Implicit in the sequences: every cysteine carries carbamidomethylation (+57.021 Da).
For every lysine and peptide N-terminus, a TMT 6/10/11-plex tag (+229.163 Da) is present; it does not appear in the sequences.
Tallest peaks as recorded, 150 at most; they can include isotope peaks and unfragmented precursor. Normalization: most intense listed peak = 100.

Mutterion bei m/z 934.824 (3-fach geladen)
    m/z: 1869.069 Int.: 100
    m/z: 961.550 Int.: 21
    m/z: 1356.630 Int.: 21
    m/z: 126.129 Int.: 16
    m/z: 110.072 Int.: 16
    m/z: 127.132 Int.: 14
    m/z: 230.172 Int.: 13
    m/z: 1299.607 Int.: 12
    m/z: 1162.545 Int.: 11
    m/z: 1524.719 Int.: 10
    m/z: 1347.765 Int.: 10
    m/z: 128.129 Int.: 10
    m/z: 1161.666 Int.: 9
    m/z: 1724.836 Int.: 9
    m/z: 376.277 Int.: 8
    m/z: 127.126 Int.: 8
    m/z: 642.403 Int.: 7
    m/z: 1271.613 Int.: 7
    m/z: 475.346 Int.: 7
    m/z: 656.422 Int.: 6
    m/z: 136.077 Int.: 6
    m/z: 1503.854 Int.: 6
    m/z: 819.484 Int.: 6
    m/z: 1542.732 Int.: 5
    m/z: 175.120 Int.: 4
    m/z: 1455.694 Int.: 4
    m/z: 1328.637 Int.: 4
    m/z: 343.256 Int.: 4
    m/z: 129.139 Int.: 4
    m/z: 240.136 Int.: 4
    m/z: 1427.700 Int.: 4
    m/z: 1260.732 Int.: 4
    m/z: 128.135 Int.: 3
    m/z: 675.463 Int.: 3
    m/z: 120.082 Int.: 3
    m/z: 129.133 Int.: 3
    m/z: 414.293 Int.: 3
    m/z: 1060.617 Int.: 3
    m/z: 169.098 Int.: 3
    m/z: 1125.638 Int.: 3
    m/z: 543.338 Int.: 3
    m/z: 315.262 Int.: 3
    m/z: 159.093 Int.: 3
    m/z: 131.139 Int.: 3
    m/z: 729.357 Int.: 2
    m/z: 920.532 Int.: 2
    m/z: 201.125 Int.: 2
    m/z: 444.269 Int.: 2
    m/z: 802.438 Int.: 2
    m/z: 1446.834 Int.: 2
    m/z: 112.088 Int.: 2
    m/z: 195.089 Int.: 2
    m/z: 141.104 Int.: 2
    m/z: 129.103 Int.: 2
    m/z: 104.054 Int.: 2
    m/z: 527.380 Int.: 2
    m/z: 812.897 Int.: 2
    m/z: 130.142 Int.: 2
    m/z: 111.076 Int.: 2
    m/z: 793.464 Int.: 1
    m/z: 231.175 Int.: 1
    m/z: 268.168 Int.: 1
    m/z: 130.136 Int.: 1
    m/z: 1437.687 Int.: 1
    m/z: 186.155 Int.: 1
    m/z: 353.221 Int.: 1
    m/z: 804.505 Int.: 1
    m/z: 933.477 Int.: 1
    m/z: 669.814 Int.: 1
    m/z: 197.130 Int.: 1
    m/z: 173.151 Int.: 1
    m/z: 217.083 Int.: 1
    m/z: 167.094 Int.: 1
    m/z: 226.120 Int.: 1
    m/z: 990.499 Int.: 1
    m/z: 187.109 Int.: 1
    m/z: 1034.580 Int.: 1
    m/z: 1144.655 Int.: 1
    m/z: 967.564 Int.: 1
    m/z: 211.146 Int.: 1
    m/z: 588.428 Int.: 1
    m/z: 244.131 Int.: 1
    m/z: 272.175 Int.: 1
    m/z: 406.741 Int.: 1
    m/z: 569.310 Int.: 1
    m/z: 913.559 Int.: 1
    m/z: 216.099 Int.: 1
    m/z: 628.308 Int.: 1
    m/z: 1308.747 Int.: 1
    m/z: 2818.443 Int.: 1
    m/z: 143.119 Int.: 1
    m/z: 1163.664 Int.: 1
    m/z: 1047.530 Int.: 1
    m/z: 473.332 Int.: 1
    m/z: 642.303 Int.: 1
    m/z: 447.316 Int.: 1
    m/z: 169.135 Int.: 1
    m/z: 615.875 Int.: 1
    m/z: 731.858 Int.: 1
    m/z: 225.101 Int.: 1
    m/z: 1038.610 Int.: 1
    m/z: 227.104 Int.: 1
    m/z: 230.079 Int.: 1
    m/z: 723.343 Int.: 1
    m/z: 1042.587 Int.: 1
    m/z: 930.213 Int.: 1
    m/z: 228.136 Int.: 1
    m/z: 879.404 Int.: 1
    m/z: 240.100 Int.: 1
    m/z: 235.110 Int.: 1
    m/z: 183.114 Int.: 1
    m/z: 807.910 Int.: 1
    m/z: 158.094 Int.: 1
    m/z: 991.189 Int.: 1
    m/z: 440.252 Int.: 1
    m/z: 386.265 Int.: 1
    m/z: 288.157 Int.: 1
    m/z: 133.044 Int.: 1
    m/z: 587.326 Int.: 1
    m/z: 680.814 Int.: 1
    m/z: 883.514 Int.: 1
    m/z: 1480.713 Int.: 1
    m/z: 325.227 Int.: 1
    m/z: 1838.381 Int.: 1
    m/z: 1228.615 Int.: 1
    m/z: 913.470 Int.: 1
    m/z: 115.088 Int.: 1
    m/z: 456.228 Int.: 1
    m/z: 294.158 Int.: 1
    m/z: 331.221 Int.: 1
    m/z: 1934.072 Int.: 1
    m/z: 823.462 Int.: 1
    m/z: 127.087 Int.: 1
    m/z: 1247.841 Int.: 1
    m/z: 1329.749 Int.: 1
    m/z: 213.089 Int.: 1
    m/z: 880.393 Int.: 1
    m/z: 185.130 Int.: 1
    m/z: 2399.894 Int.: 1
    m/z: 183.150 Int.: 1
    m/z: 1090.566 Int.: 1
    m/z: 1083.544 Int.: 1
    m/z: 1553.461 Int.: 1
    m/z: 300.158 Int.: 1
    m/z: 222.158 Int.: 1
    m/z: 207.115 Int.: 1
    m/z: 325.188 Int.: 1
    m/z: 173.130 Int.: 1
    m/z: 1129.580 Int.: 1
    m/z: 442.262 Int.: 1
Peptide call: IAIDCMGGDHGVSVTVPAAISFLSR (near certain, 99%)
Formula: C119[13C]4H201N32[15N]O37S2 | Explained intensity: 60% | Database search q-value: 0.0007 | Organism: Cupriavidus necator
Peak annotations: imm(M) (104.054), imm(H) (110.072), imm(H) 13C (111.076), imm(R-NH3) (112.088), imm(F) (120.082), tag reporter (126.129), tag reporter (127.126), tag reporter (127.132), tag reporter (128.129), tag reporter (128.135), tag reporter (129.133), tag reporter (129.139), tag reporter (130.136), tag reporter (130.142), tag reporter (131.139), imm(C(cam)) (133.044), PA-CO internal (141.104), y1-NH3 (158.094), HG-CO internal (167.094), PA internal (169.098), VP-CO internal (169.135), VT-CO internal (173.130), y1 (175.120), VT-H2O internal (183.114), AI internal (185.130), VS internal (187.109), HG internal (195.089), VP internal (197.130), VT internal (201.125), SF-CO internal (207.115), GVS-H2O internal (226.120), GGD internal (230.079), intact tag (230.172), intact tag 13C (231.175), SF internal (235.110), PAA internal (240.136), GVS internal (244.131), VPA internal (268.168), SVT internal (288.157), HGV internal (294.158), AID internal (300.158), a1 (315.262), b1 (343.256), PAAI internal (353.221), b2 (414.293), PAAIS internal (440.252), b3 (527.380), b4 (642.403), b11-H2O++ (669.814), y7 (793.464), b5 (802.438), y9 (961.550), b7 (990.499), b8 (1047.530), y10 (1060.617), y11-NH3 (1144.655), y11 (1161.666), b9 (1162.545), y12 (1260.732), a10 (1271.613), b10 (1299.607), a11 (1328.637), y13-H2O (1329.749), y13 (1347.765), b11 (1356.630), a12 (1427.700), b12-H2O (1437.687), y14 (1446.834), b12 (1455.694), y15 (1503.854), b13-H2O (1524.719), b13 (1542.732), b15-H2O (1724.836)

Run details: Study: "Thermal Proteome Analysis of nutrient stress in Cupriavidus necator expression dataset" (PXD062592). The sample derives from Cupriavidus necator H16. The sample: strain: H16; material: cells. Protease: trypsin. Mass spectrometer: Q Exactive. The peak lists were processed by MaxQuant, which moves fragments of known charge to their 1+ m/z.